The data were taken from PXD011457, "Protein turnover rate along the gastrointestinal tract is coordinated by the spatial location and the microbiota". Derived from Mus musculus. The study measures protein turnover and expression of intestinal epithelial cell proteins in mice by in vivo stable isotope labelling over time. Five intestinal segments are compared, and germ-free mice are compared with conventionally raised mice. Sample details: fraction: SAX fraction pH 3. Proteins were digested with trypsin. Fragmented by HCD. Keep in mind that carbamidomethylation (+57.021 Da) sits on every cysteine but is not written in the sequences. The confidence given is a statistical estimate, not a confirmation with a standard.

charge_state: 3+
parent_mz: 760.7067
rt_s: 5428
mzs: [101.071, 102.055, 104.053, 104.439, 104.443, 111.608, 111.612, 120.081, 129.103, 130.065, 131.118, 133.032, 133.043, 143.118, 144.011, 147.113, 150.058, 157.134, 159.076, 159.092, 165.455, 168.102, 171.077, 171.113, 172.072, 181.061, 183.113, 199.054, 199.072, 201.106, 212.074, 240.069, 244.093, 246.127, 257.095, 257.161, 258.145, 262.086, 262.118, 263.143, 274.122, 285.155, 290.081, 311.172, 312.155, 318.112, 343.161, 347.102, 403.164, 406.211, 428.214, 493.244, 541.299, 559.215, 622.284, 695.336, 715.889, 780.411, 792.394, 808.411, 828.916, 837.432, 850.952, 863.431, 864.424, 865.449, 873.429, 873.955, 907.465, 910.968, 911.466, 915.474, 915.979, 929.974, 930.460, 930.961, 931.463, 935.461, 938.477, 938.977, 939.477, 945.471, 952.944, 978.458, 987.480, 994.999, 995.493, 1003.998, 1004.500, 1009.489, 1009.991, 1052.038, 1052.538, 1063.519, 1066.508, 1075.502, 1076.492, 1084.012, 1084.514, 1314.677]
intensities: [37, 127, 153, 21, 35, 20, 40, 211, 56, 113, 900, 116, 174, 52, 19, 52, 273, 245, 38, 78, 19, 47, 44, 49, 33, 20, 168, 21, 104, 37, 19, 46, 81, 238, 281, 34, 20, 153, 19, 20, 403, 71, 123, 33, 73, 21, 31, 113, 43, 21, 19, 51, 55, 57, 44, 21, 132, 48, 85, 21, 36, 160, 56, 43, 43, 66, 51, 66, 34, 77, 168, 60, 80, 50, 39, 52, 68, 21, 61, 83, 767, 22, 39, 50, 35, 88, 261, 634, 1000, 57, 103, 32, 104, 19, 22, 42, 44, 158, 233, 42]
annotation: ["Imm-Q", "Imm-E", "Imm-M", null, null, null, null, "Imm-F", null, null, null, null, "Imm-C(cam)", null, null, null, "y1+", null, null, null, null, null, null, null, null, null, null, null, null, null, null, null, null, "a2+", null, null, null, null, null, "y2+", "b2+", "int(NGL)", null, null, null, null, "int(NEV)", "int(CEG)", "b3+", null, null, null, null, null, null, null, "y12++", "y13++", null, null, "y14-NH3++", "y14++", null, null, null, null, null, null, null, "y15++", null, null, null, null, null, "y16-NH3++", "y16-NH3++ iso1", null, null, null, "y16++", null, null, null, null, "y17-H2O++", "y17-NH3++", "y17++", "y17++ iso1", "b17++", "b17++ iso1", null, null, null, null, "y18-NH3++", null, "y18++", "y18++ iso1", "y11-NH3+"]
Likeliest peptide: LCEGFNEVLRQCRIANGLM
Reliability: confident, 99%
Theoretical neutral mass: 2279.0973 Da
Explained intensity: 54%
Bonds covered: 9 of 18
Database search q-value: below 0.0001
From protein: Coiled-coil-helix-coiled-coil-helix domain-containing protein 2 (Chchd2, Q9D1L0)
Position in protein: 135-153
Taxon: Mus musculus
Observed mass: 2279.098 Da
Residues the ladder does not order: V8-G17